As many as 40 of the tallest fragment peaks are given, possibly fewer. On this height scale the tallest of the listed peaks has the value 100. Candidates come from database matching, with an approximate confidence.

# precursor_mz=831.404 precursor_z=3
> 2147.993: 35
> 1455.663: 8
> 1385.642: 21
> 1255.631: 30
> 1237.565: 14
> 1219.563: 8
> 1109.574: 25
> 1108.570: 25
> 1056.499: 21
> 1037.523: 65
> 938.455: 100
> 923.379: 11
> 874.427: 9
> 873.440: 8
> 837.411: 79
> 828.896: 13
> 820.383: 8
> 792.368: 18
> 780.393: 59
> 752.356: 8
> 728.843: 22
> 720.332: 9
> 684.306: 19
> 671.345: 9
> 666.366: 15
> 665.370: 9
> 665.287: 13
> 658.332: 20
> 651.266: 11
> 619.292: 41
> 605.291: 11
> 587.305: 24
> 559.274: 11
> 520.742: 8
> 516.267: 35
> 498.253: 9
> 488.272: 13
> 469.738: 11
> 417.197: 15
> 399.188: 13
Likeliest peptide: VTTDVAANTSNYFAVTGDNGSLFK (confidence 99%)
PTMs: none; Elemental formula: C109H166N28O39; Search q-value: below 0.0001; Species: Flavobacterium johnsoniae; Order not shown by the fragments: V1-D4, N8-T9, S10-Y12, N19-K24
Fragment ions:
b4-H2O 399.188
b4 417.197
y9++ 469.738
a5 488.272
b5-H2O 498.253
b5 516.267
b6 587.305
b7 658.332
y6 665.370
y7 780.393
y8-NH3 820.383
y8 837.411
b9 873.440
y9 938.455
y10 1037.523
b11-H2O 1056.499
y11 1108.570
y11 iso1 1109.574
b12-H2O 1219.563
b12 1237.565
y12 1255.631
b14 1455.663

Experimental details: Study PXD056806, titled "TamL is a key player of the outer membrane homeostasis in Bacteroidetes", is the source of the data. Derived from Flavobacterium johnsoniae. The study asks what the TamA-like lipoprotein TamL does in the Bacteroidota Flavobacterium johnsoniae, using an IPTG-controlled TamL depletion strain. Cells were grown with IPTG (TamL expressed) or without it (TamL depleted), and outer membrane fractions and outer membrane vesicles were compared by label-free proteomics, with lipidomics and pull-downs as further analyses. Experimental condition: medium: CYE medium. Protein digestion was performed with trypsin. MS instrument: timsTOF Pro.